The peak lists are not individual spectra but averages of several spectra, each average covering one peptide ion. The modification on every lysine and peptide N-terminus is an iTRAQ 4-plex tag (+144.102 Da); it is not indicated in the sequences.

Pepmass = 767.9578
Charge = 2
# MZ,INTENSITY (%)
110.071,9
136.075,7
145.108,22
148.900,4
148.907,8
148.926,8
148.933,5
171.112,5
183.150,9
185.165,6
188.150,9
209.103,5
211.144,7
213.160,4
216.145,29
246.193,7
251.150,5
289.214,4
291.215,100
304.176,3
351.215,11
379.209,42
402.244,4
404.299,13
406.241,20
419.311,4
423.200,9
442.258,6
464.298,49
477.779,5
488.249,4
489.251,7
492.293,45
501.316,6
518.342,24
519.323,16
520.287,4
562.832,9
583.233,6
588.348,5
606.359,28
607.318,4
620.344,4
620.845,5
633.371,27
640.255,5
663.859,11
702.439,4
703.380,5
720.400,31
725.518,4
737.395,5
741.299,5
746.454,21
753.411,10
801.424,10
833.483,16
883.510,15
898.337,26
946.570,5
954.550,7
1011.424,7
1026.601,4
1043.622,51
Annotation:
ion	m/z
y1	291.215
y2	406.241
y3	519.323
y4	606.359
y5	720.400
y6	833.483
y7	946.570
y8	1043.622
b1	216.145
b2	379.209
b3	492.293
b5	702.439
y3-H2O	501.316
y4-H2O	588.348
y5-NH3	703.380
y8-NH3	1026.601
a1	188.150
a2	351.215
a3	464.298
internal IP-CO	183.150
internal IP	211.144
imm Y	136.075
intact tag	145.108
Proposed sequence: AYIPLINSLDK
Posterior probability: 99%
Other contenders: none
Modifications: only the fixed ones
Elemental formula: C66[13C]6H119N15[15N]2O19
Intensity explained: 61%
Bond coverage: 10 of 10
Stretches of unproven order: none

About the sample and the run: Species sampled: Plasmodium falciparum. Fragmentation | HCD.